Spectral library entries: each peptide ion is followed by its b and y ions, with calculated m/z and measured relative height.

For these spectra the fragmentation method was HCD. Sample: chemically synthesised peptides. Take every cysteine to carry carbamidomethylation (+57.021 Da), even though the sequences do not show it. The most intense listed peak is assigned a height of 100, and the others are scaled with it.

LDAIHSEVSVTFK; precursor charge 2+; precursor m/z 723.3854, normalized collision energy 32
147.1128	53	y(1)
229.1183	51	b(2)
294.1812	45	y(2)
300.1554	87	b(3)
395.2289	38	y(3)
517.2693	87	y(9) 2+
550.2984	26	b(5)
573.8113	13	y(10) 2+
581.3293	17	y(5)
609.3299	26	y(11) 2+
637.3304	13	b(6)
666.8433	11	y(12) 2+
766.3730	19	b(7)
865.4414	23	b(8)
896.4724	94	y(8)
952.4734	11	b(9)
1033.5312	100	y(9)
1051.5419	9	b(10)
1152.5895	13	b(11)

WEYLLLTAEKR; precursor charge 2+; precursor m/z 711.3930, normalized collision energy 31
175.1190	21	y(1)
303.2139	23	y(2)
316.1292	100	b(2)
415.7584	7	y(7) 2+
432.2565	8	y(3)
472.3004	6	y(8) 2+
479.1925	55	b(3)
503.2936	19	y(4)
553.8320	36	y(9) 2+
592.2766	18	b(4)
604.3413	64	y(5)
618.3533	9	y(10) 2+
705.3607	13	b(5)
717.4254	99	y(6)
818.4447	3	b(6)
830.5094	92	y(7)
943.5935	53	y(8)
1106.6569	74	y(9)
1235.6995	17	y(10)

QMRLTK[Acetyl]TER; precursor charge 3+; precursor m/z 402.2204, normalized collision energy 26
175.1190	24	y(1)
203.1082	2	y(3) 2+
288.1610	8	y(4) 2+
304.1616	18	y(2)
338.6848	2	y(5) 2+
405.2092	100	y(3)
473.2774	27	y(7) 2+
515.7711	5	b(8) 2+
538.7977	44	y(8) 2+
575.3148	35	y(4)
630.3392	52	b(5)
676.3624	12	y(5)
789.4465	2	y(6)

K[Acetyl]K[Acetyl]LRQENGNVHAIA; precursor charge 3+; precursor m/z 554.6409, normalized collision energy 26
203.1390	23	y(2)
274.1761	4	y(3)
341.2183	27	b(2)
369.7347	12	b(5) 2+
411.2350	8	y(4)
434.2560	27	b(6) 2+
491.2774	23	b(7) 2+
510.3035	4	y(5)
576.8096	42	b(9) 2+
604.8102	23	y(11) 2+
626.3439	65	b(10) 2+
661.3522	69	y(12) 2+
681.3679	15	y(7)
694.8733	65	b(11) 2+
730.3918	100	b(12) 2+
746.4050	31	y(13) 2+
786.9339	4	b(13) 2+
795.4108	12	y(8)
924.4534	4	y(9)
1251.6804	15	b(10)

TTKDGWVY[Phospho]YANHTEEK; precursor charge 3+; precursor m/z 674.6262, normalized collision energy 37
147.1128	80	y(1)
203.1026	35	b(2)
276.1554	59	y(2)
322.1559	15	y(5) 2+
345.1663	19	b(6) 2+
379.1774	11	y(6) 2+
405.1980	23	y(3)
414.6960	11	y(7) 2+
446.2245	26	b(4)
496.2276	14	y(8) 2+
503.2460	13	b(5)
506.2457	78	y(4)
516.2153	11	b(8) 2+
617.7424	20	y(9) 2+
643.3046	80	y(5)
667.2767	23	y(10) 2+
689.3253	46	b(6)
757.3475	72	y(6)
788.3937	39	b(7)
788.8270	21	y(12) 2+
828.3846	100	y(7)
846.3405	34	y(13) 2+
910.3880	16	y(14) 2+
991.4479	97	y(8)
1031.4233	18	b(8)
1234.4777	83	y(9)
1333.5460	24	y(10)

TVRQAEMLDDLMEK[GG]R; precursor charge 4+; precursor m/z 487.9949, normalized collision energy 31
175.1190	18	y(1)
201.1234	23	b(2)
243.1452	5	b(4) 2+
278.6637	8	b(5) 2+
339.1736	14	y(4) 2+
343.1850	13	b(6) 2+
357.2245	8	b(3)
395.7156	8	y(5) 2+
408.7053	4	b(7) 2+
417.2568	35	y(2)
453.2291	2	y(6) 2+
465.2473	5	b(8) 2+
510.7426	8	y(7) 2+
522.7607	6	b(9) 2+
546.2994	99	y(3)
556.3202	30	b(5)
567.2846	10	y(8) 2+
580.2742	10	b(10) 2+
632.8049	7	y(9) 2+
677.3399	100	y(4)
685.3628	75	b(6)
790.4240	19	y(5)
816.4033	50	b(7)
905.4509	18	y(6)
929.4873	4	b(8)
1020.4778	32	y(7)
1044.5143	2	b(9)
1133.5619	5	y(8)
1159.5413	18	b(10)

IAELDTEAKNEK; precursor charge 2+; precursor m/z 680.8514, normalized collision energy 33
147.1128	11	y(1)
185.1284	100	b(2)
276.1554	6	y(2)
314.1711	84	b(3)
390.1983	30	y(3)
410.2140	11	y(7) 2+
427.2551	8	b(4)
467.7274	13	y(8) 2+
518.2933	20	y(4)
524.2695	29	y(9) 2+
542.2820	6	b(5)
588.7908	37	y(10) 2+
589.3304	40	y(5)
624.3093	54	y(11) 2+
718.3730	23	y(6)
772.3723	3	b(7)
819.4207	54	y(7)
934.4476	97	y(8)
1047.5317	61	y(9)
1176.5742	41	y(10)
1214.5900	2	b(11)
1247.6113	22	y(11)

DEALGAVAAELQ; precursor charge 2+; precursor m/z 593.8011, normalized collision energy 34
147.0764	95	y(1)
245.0768	100	b(2)
260.1605	19	y(2)
316.1139	95	b(3)
429.1980	10	b(4)
557.2566	40	b(6)
656.3250	38	b(7)
727.3621	34	b(8)
798.3992	25	b(9)
927.4418	18	b(10)

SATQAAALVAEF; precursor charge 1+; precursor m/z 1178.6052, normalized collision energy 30
388.1827	13	b(4)
459.2198	40	b(5)
530.2569	40	b(6)
601.2940	100	b(7)
714.3781	67	b(8)
813.4465	26	b(9)
1013.5262	11	b(11)

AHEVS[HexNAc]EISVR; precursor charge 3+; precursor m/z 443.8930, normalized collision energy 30
175.1190	11	y(1)
209.1033	100	b(2)
338.1459	54	b(3)
361.2194	10	y(3)
437.2143	8	b(4)
474.3035	11	y(4)
603.3461	6	y(5)